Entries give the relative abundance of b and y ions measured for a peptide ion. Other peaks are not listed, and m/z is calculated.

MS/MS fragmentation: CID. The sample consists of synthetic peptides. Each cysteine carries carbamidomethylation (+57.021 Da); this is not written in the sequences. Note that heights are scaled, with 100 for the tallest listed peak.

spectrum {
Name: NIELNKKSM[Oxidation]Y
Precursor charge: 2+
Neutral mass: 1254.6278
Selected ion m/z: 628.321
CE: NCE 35
182.081/3% <y1>
228.134/22% <b2>
329.117/11% <y2>
357.177/22% <b3>
393.694/6% <y6(2+)>
416.149/8% <y3>
420.751/6% <b7(2+)>
450.236/6% <y7(2+)>
464.267/6% <b8(2+)>
470.261/8% <b4>
514.758/53% <y8(2+)>
537.784/100% <b9(2+)>
544.244/22% <y4>
571.300/14% <y9(2+)>
584.304/11% <b5>
672.339/14% <y5>
712.399/3% <b6>
786.381/25% <y6>
840.494/14% <b7>
899.466/31% <y7>
927.526/8% <b8>
1028.508/42% <y8>
1074.561/3% <b9>
}

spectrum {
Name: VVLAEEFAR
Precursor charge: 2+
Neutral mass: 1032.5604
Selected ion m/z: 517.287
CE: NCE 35
175.119/3% <y1>
199.144/27% <b2>
246.156/4% <y2>
312.228/12% <b3>
383.265/9% <b4>
393.224/9% <y3>
418.219/22% <y7(2+)>
467.753/3% <y8(2+)>
522.267/7% <y4>
641.350/6% <b6>
651.310/29% <y5>
722.347/37% <y6>
788.419/8% <b7>
835.431/100% <y7>
859.456/4% <b8>
934.499/2% <y8>
}

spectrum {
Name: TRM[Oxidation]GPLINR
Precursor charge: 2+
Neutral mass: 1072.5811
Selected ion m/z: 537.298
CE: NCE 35
175.119/25% <y1>
258.156/11% <b2>
289.162/7% <y2>
336.679/7% <b6(2+)>
402.246/7% <y3>
405.191/5% <b3>
450.242/3% <b8(2+)>
462.213/3% <b4>
486.774/5% <y8(2+)>
515.330/100% <y4>
559.266/2% <b5>
612.383/8% <y5>
669.404/15% <y6>
672.350/8% <b6>
785.434/13% <b7>
816.440/13% <y7>
899.477/20% <b8>
}

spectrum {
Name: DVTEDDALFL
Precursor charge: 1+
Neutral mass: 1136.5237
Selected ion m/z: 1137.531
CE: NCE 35
560.220/4% <b5>
675.247/3% <b6>
746.284/2% <b7>
822.388/6% <y7>
859.368/12% <b8>
1006.436/100% <b9>
1022.504/6% <y9>
}

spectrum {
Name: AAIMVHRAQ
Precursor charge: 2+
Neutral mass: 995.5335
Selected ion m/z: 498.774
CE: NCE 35
147.076/13% <y1>
218.114/11% <y2>
256.166/28% <b3>
305.675/3% <y5(2+)>
312.170/4% <b6(2+)>
371.195/38% <y6(2+)>
374.215/34% <y3>
387.206/18% <b4>
390.221/15% <b7(2+)>
425.739/39% <b8(2+)>
427.737/77% <y7(2+)>
463.255/27% <y8(2+)>
486.274/30% <b5>
511.274/74% <y4>
610.342/63% <y5>
623.333/21% <b6>
741.382/47% <y6>
779.435/29% <b7>
850.472/100% <b8>
854.466/5% <y7>
}